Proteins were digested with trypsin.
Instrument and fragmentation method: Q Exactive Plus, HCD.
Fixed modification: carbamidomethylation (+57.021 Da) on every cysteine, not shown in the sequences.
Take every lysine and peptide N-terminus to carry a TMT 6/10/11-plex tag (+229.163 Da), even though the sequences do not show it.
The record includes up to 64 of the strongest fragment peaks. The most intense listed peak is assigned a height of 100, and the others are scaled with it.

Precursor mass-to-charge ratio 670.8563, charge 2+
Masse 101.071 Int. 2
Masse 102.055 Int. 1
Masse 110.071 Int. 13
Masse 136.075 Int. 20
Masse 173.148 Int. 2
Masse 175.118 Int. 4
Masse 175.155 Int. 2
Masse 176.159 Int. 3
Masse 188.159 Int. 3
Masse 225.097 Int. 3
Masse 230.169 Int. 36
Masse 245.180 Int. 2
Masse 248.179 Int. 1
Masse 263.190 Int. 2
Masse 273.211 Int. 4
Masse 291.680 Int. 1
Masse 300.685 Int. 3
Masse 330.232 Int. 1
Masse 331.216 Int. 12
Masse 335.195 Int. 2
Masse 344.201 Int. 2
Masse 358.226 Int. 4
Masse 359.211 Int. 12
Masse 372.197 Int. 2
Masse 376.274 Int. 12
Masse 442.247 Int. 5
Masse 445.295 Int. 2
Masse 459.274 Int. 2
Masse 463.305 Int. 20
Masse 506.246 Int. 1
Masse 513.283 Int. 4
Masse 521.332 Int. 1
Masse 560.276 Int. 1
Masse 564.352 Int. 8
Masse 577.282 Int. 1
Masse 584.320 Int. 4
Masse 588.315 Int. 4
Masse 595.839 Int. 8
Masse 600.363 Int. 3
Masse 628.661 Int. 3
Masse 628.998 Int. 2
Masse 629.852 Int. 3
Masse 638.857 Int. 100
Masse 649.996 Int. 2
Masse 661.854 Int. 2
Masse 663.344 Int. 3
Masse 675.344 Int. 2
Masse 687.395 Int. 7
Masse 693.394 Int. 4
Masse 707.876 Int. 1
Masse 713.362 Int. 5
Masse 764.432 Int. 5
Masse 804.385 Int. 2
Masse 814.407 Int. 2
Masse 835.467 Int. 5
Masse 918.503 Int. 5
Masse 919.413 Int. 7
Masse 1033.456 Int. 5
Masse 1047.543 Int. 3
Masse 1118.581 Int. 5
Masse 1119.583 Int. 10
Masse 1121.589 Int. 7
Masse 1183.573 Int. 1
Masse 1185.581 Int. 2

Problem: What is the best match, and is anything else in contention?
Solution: EM[+15.9949]AAETSK
Reliability: 0.99

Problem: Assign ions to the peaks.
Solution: 102.055 immonium E, 230.169 cleaved tag, 331.216 a1, 359.211 b1, 376.274 y1, 442.247 b2-CH4SO, 445.295 y2-H2O, 463.305 y2, 506.246 b2, 513.283 b3-CH4SO, 564.352 y3, 577.282 b3, 584.320 b4-CH4SO, 638.857 precursor-CH4SO(2+), 661.854 precursor-H2O(2+), 693.394 y4, 713.362 b5-CH4SO, 764.432 y5, 814.407 b6-CH4SO, 835.467 y6, 918.503 y7-CH4SO